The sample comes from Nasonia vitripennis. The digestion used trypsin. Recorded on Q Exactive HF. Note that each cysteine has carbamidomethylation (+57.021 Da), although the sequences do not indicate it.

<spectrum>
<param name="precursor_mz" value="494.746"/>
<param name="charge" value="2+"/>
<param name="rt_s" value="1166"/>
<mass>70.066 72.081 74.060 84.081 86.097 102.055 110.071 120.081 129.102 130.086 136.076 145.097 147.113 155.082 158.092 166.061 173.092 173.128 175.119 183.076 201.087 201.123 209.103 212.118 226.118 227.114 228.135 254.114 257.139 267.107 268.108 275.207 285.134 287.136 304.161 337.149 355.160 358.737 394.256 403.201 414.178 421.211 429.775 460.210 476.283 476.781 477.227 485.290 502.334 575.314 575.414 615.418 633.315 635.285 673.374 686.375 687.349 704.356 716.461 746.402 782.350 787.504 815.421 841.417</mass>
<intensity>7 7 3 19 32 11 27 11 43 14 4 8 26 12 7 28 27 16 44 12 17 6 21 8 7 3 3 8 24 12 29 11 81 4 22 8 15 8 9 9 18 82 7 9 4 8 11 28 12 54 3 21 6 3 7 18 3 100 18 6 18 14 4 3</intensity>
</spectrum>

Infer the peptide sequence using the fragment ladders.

In neutral form, the 2+ precursor at m/z 494.746 has a mass of 987.477 Da.

Starting from water plus a proton (19.018), the y series reads from the C-terminus:
y1 175.119: +156.101 = R
y2 304.161: +129.042 = E
y? 575.314: +271.153 = a gap of unknown composition
y? 704.356: +129.042 = E
y? 841.417: +137.061 = H
Gap between the last y ion and the whole peptide (MH+): 147.07 = F

b series, read from the N-terminus, beginning at a proton (1.007):
b2 285.134: +284.127 = possibly F + H (order not shown)
b3 414.178: +129.044 = E

The steps fix FHE(271.153 Da)ER, where a mass stands for residues that they leave open.

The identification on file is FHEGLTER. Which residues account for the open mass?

GLT accounts for the 271.153 gap (calc. 271.153).
Total: 987.477 Da calculated, 987.477 Da from the precursor.

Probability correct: 98%
Marked peaks: 74.060 = imm T, 86.097 = imm L/I, 102.055 = imm E, 110.071 = imm H, 120.081 = imm F, 158.092 = y1-NH3, 175.119 = y1, 257.139 = a2, 267.107 = internal-HE, 285.134 = b2, 287.136 = y2-NH3, 304.161 = y2, 414.178 = b3, 421.211 = y7²⁺, 575.314 = y5, 704.356 = y6, 841.417 = y7
Apparently also in the isolation window: EAATLNLKK, charge 2, m/z 494.30; its peaks: 147.113 = y1, 201.087 = b2, 275.207 = y2, 502.334 = y4, 615.418 = y5, 716.461 = y6, 787.504 = y7